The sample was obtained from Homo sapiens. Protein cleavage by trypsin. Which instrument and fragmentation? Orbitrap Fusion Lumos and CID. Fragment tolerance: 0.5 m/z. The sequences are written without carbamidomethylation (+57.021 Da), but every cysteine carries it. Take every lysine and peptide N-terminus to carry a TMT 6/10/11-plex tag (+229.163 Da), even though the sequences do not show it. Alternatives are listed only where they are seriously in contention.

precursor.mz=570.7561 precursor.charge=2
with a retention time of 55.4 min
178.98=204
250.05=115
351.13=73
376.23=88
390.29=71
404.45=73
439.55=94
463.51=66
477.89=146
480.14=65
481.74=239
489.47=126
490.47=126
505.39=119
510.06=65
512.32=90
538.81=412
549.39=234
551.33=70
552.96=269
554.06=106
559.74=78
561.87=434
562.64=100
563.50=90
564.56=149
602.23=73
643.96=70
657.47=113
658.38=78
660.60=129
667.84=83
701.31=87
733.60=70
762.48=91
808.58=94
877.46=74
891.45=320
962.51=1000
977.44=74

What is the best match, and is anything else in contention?
- VCLCEAC	0.95

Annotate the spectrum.
178.98 [y1]; 250.05 [y2]; 538.81 [y4]; 489.47 [b2]; 602.23 [b3]; 762.48 [b4]; 891.45 [b5]; 962.51 [b6]; 561.87 [prec-H2O^2]